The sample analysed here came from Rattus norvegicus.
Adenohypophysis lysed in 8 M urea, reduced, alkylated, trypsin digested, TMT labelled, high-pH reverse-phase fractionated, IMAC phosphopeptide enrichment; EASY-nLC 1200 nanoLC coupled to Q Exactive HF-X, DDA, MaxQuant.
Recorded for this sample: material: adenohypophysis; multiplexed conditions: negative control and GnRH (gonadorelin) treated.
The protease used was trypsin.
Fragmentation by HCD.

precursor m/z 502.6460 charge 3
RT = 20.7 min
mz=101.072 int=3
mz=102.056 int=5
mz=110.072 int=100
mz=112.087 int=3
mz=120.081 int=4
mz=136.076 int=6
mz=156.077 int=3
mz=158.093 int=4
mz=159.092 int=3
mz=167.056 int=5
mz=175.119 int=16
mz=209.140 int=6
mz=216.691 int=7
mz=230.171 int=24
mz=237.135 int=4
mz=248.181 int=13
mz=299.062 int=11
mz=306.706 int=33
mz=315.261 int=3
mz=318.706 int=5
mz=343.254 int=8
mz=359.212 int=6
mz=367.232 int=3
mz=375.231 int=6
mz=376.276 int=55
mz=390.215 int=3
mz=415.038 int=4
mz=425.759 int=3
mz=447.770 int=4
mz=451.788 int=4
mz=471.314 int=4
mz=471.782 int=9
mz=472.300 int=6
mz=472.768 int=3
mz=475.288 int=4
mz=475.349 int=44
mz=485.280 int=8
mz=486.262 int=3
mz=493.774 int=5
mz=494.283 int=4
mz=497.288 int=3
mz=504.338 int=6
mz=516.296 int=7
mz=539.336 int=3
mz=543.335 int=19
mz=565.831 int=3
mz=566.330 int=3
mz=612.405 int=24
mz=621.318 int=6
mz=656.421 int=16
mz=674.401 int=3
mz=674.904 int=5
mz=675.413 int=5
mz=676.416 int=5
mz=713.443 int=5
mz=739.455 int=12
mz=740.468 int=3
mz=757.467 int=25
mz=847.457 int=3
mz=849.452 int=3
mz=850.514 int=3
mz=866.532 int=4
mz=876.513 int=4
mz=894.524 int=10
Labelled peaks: 102.056 [imm. E], 110.072 [imm. H], 209.140 [int HV-CO], 230.171 [tag ion], 237.135 [int HV], 306.706 [y3^2+], 359.212 [b1], 375.231 [y4^2+], 376.276 [y1], 425.759 [y5^2+], 447.770 [b6^2+], 472.300 [b2], 475.349 [y2], 516.296 [b7^2+], 543.335 [b3], 565.831 [b8^2+], 566.330 [b8^2+ iso1], 612.405 [y3], 656.421 [b4], 739.455 [b5-H2O], 757.467 [b5], 850.514 [y5], 866.532 [a6], 876.513 [b6-H2O], 894.524 [b6]
Match: (tmt)-EIAITHHVK(tmt) (near certain)
Chemical formula: C63[13C]8H118N16[15N]2O17; Error: +2.0 ppm; Matched intensity: 68%; Bonds covered: 8 of 8; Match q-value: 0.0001; Protein: Ribosomal protein S6 kinase (Rps6ka3, A0A8I6AR08); Residues: 61-69; Order taken from the database: none